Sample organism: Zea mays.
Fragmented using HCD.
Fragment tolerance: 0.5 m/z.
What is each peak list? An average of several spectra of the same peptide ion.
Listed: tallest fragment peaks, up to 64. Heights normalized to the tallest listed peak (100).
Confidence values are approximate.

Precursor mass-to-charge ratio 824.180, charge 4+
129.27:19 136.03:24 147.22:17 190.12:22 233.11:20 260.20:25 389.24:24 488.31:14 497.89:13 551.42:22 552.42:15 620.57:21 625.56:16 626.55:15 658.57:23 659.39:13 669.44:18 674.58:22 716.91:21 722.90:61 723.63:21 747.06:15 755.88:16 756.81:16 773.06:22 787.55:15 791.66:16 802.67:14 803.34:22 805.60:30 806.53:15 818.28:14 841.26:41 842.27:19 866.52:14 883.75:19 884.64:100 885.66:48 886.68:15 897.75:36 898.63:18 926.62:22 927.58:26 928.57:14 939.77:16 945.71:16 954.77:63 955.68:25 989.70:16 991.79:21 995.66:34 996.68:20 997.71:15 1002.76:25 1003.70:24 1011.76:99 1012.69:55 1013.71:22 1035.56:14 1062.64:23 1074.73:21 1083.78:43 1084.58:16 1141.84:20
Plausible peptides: {"LLYHSATSSAGPMHGVALNNPYQPLSVIDLK": "90%"}
Formula: C148H233N39O44S; Calculated mass: 3292.6914 Da; Explained intensity: 45%
Assignments: 129.27 is y1-H2O, 136.03 is Y immonium, 147.22 is y1, 260.20 is y2, 488.31 is y4, 674.58 is y6, 747.06 is b15-H2O++, 787.55 is y7, 805.60 is b16++, 841.26 is b17++, 866.52 is y8-H2O, 884.64 is y8, 885.66 is y8 13C, 897.75 is b18++, 945.71 is b19-H2O++, 954.77 is b19++, 989.70 is y18++, 995.66 is y9-NH3, 996.68 is y9-NH3 13C, 1002.76 is b20-H2O++, 1011.76 is b20++, 1141.84 is b22++